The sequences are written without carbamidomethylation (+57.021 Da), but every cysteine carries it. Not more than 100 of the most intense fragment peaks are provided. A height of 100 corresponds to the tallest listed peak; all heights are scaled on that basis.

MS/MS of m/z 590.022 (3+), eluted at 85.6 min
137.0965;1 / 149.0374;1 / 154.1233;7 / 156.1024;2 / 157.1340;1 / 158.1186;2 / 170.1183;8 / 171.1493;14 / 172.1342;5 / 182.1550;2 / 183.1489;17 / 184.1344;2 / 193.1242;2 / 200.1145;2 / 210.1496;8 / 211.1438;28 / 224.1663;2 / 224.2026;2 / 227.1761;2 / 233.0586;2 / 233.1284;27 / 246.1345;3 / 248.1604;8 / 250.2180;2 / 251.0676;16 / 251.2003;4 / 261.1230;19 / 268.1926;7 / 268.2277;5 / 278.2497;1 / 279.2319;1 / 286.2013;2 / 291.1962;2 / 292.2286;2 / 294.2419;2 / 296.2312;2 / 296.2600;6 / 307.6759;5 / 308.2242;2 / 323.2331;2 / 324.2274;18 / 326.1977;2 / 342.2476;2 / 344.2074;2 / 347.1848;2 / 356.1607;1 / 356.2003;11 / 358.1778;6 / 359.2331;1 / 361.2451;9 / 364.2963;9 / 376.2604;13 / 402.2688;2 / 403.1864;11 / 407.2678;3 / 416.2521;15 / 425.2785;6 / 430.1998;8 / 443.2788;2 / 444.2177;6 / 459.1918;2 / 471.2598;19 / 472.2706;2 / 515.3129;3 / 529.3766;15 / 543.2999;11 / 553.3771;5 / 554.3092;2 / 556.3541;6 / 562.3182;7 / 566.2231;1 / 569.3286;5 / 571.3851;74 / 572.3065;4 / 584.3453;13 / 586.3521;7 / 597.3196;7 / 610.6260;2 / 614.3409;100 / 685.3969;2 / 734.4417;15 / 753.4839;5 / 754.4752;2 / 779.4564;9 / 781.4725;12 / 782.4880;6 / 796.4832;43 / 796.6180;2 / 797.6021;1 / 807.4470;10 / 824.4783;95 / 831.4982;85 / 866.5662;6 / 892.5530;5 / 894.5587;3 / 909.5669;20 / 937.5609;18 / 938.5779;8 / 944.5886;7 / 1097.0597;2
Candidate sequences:
1. [Carbamyl]-RFPVAPLIPYPLITK, 99%
Modifications: carbamylation on the N-terminus; Calculated monoisotopic mass: 1767.0447 Da; Cleavages seen: 11 of 14; Protein match: RNA-binding protein 25 (RBM25, P49756); Neutral mass: 1767.044 Da; Residues the ladder does not order: P3-V4, P11-L12, T14-K15
Assignments: 614.34: b5; 824.48: b7; 831.50: y7; 571.39: y5; 796.48: a7; 211.14: int(PL); 233.13: int(PY-CO); 909.57: a8; 261.12: int(PY); 471.26: int(IPYP); 324.23: int(PLI); 937.56: b8; 183.15: int(PL-CO); 416.25: y7^2; 734.44: y6; 584.35: precursor-NH3^3; 356.20: b6^2; 543.30: b4; 807.45: b7-NH3; 361.25: y3; 248.16: y2; 944.59: y8; 597.32: b5-NH3; 425.28: int(PLIT); 358.18: int(PYP); 553.38: y5-H2O; 307.68: b5^2; 515.31: a4; 347.18: b2; 200.11: b1; 227.18: int(LI); 685.40: int(PYPLIT)

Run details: Organism: Homo sapiens. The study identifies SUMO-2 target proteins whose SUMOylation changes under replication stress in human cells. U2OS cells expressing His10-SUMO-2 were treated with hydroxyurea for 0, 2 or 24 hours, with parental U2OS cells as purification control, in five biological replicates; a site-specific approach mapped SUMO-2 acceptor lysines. Recorded for this sample: strain: U2OS; treatment: hydroxyurea; time: 24 h; extract: His10-SUMO-2 conjugate purification (denaturing). Digestion of the proteins employed trypsin. Peptide fragmentation: HCD.